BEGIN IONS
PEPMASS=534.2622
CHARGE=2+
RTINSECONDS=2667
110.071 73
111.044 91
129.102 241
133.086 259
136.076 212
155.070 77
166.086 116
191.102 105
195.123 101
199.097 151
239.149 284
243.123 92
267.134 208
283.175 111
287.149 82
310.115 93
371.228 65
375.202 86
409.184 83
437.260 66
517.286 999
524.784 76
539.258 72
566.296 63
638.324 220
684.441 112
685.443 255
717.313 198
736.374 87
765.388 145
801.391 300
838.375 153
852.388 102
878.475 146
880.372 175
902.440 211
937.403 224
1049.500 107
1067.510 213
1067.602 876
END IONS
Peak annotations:
166.09 → y1 +F
267.13 → y2 +T
838.38 → y7
539.26 → b5
638.32 → b6 +V
801.39 → b7 +Y
902.44 → b8 +T
310.12 → internal DGH
409.18 → internal DGHV
110.07 → imm. H
136.08 → imm. Y
Candidate: TKDGHVYTF (0.98)
Monoisotopic mass: 1066.5084 Da; Order not shown by the fragments: T1-K2, D3-H5

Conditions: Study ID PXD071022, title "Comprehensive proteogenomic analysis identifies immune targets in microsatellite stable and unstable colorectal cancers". Origin (species): Homo sapiens. Recorded for this sample: material: primary tumor tissue (colon); clinical group: colorectal adenocarcinoma; extract: HLA class I peptides (W6/32 immunoprecipitation). Sample preparation did not include digestion with a protease. The mass spectrometer was Orbitrap Ascend.